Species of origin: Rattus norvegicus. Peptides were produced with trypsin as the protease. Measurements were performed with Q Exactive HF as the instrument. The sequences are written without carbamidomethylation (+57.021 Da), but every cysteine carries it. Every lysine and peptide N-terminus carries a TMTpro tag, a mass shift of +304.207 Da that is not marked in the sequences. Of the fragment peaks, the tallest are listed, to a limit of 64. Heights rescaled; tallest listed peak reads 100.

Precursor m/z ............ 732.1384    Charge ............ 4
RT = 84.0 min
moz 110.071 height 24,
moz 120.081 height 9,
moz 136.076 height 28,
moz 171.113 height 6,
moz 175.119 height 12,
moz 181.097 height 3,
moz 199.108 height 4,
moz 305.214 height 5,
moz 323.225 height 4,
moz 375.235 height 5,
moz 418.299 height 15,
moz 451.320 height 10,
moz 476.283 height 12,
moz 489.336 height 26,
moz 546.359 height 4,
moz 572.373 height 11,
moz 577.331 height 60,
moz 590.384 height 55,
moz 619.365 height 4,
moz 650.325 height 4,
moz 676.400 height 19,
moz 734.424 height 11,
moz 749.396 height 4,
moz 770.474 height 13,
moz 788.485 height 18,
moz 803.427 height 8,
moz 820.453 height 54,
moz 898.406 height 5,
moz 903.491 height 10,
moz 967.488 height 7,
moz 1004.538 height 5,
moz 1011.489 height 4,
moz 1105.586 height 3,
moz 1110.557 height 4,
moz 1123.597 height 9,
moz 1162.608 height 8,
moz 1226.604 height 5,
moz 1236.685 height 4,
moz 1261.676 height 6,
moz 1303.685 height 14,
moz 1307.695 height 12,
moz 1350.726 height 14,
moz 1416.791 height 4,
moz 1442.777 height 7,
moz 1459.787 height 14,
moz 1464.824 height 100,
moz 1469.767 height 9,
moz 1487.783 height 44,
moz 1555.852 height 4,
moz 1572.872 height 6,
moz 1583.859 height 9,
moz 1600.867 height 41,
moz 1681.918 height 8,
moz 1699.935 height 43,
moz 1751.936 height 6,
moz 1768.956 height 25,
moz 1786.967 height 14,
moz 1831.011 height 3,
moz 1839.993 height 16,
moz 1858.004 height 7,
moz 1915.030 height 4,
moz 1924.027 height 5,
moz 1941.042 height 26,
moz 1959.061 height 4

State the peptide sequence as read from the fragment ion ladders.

Precursor m/z 732.1384, charge 4+, neutral mass 2924.524 Da.

y series, read from the C-terminus, starting from water plus a proton (19.018):
y1 175.119: +156.101 = R
y3 375.235: +200.116 = a gap consistent with L/I + S, or T + V
y4 476.283: +101.048 = T
y5 577.331: +101.048 = T
y6 676.400: +99.069 = V
y8 820.453: +144.053 = a gap consistent with G + S
y9 967.488: +147.035 = M(+15.99)
y(n) 1226.604: +259.116 = a gap consistent with C(+57.02) + V, or M + Q
How far from the last y ion to MH+? 1698.93 = a stretch that the mass alone does not identify

b ladder from the N-terminus, baseline proton = 1.007:
b1 418.299: +417.292 = L/I with the terminal +304.21
b2 489.336: +71.037 = A
b3 590.384: +101.048 = T
b5 788.485: +198.101 = a gap consistent with P + T
b(n) 1123.597: +335.112 = a stretch that the mass alone does not identify
b(n) 1236.685: +113.088 = L/I
b(n) 1350.726: +114.041 = N
b(n) 1487.783: +137.057 = H
b(n) 1600.867: +113.084 = L/I
b(n) 1699.935: +99.068 = V
b(n) 1786.967: +87.032 = S
b(n) 1858.004: +71.037 = A
b(n) 1959.061: +101.057 = T

Sequence with mass gaps: LAT<198.101><335.112>LNHLVSATM(ox)<144.053>VTT<200.116>R. Leu and Ile weigh the same, so both are written L.

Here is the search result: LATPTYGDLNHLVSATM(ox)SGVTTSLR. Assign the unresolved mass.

198.101 Da is PT, whose residues add up to 198.100.
335.112 Da is YGD, whose residues add up to 335.112.
144.053 Da is SG, whose residues add up to 144.053.
200.116 Da is SL, whose residues add up to 200.116.
The peptide's calculated mass is 2924.524 Da.

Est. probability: 99%
Marked peaks: {"Imm-H": 110.07, "Imm-Y": 136.08, "TP-CO internal": 171.11, "y1": 175.12, "TP-H2O internal": 181.10, "TP internal": 199.11, "intact tag": 305.21, "y3": 375.24, "b1": 418.30, "y4": 476.28, "b2": 489.34, "b3-H2O": 572.37, "y5": 577.33, "b3": 590.38, "y6": 676.40, "b5-H2O": 770.47, "b5": 788.49, "y8-NH3": 803.43, "y8": 820.45, "y9-CH4SO": 903.49, "y9": 967.49, "y10-CH4SO": 1004.54, "b8-H2O": 1105.59, "b8": 1123.60, "y12-CH4SO": 1162.61, "y12": 1226.60, "b9": 1236.69, "y13-CH4SO": 1261.68, "b10": 1350.73, "a11": 1459.79, "b11-H2O": 1469.77, "b11": 1487.78, "a12": 1572.87, "b12": 1600.87, "b13-H2O": 1681.92, "b13": 1699.94, "b14-H2O": 1768.96, "b14": 1786.97, "b15-H2O": 1839.99, "b15": 1858.00, "b16-H2O": 1941.04, "b16": 1959.06}